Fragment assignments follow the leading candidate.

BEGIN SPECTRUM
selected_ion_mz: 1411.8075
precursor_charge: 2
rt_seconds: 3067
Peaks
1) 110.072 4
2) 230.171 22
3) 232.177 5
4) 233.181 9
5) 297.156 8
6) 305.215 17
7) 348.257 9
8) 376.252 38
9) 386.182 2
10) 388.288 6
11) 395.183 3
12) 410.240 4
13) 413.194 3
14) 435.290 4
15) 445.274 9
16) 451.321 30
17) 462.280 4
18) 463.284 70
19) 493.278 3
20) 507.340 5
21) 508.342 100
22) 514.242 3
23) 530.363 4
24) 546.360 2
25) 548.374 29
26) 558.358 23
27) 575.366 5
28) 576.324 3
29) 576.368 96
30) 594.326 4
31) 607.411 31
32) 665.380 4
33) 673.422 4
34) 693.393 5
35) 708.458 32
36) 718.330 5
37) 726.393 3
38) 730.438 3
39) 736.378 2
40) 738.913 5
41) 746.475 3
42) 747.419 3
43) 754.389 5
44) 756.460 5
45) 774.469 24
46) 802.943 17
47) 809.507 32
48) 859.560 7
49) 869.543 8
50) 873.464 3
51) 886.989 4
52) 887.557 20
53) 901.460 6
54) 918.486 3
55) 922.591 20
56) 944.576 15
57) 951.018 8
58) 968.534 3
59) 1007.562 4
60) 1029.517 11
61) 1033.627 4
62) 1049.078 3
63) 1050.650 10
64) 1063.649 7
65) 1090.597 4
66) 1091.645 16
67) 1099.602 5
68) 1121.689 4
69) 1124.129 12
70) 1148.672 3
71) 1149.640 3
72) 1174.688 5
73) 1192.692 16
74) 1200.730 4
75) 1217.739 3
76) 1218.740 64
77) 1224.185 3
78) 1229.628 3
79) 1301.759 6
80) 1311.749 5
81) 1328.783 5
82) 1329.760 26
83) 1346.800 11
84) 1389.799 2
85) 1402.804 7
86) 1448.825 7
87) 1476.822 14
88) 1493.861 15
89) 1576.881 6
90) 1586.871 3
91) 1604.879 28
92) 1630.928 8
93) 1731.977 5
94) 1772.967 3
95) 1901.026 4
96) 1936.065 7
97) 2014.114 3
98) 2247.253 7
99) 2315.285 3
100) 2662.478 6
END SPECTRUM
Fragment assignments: 451.321 = y1 +K[TMTpro] | 508.342 = y2 +G | 607.411 = y3 +V | 708.458 = y4 +T | 809.507 = y5 +T | 922.591 = y6 +L | 1050.650 = y7 +Q | 1121.689 = y8 +A | 1218.740 = y9 +P | 1346.800 = y10 +Q | 1493.861 = y11 +F | 1630.928 = y12 +H | 1731.977 = y13 +T | 1936.065 = y15 +GF | 968.534 = y15++ | 2247.253 = y18 +PTL | 1124.129 = y18++ | 1224.185 = y20++ +SL | 376.252 = b1 +[TMTpro]-A | 463.284 = b2 +S | 576.368 = b3 +L | 673.422 = b4 +P | 774.469 = b5 +T | 887.557 = b6 +L | 944.576 = b7 +G | 1091.645 = b8 +F | 1192.692 = b9 +T | 1329.760 = b10 +H | 665.380 = b10++ | 1476.822 = b11 +F | 738.913 = b11++ | 1604.879 = b12 +Q | 802.943 = b12++ | 1772.967 = b14 +PA | 886.989 = b14++ | 1901.026 = b15 +Q | 951.018 = b15++ | 2014.114 = b16 +L | 1007.562 = b16++ | 2315.285 = b19 +TTV | 1033.627 = y7-NH3 | 1200.730 = y9-H2O | 1328.783 = y10-H2O | 445.274 = b2-H2O | 558.358 = b3-H2O | 756.460 = b5-H2O | 869.543 = b6-H2O | 1174.688 = b9-H2O | 1311.749 = b10-H2O | 1586.871 = b12-H2O | 1049.078 = b17-H2O++ | 1099.602 = b18-H2O++ | 348.257 = a1 | 435.290 = a2 | 548.374 = a3 | 746.475 = a5 | 859.560 = a6 | 1063.649 = a8 | 1301.759 = a10 | 1448.825 = a11 | 1576.881 = a12 | 1402.804 = precursor-H2O++ | 297.156 = int(QPA) | 386.182 = int(FTH) | 410.240 = int(PAQL) | 413.194 = int(HFQ) | 514.242 = int(THFQ) | 110.072 = imm H | 305.215 = whole tag
First choice: [TMTpro]-ASLPTLGFTHFQPAQLTTVGK[TMTpro]
Confidence: 0.99
Alternatives: n/a
Chemical formula: C118[13C]14H210N28[15N]4O35; Mass error: +0.6 ppm; Cleavages seen: 20 of 20; Source protein: Adenylosuccinate lyase (ADSL, P30566); Position in protein: 150-170; Organism: Homo sapiens; Order not shown by the fragments: none

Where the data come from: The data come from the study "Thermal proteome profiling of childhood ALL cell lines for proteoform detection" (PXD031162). Biological source: Homo sapiens. Cells heated 3 min at 8 temperatures (41–63 °C), freeze-thaw lysis, soluble fraction digested with Lys-C/trypsin, TMTpro 16-plex labeled (two cell lines per set), HiRIEF fractionation (pI 3-10), nanoLC C18 on Q Exactive HF, DDA top5 HCD. Experimental condition: material: cells; health: childhood B cell precursor acute lymphoblastic leukemia; extract: soluble protein after heat treatment; fraction: 56. Proteins were digested with trypsin. Measured on Q Exactive HF (HCD).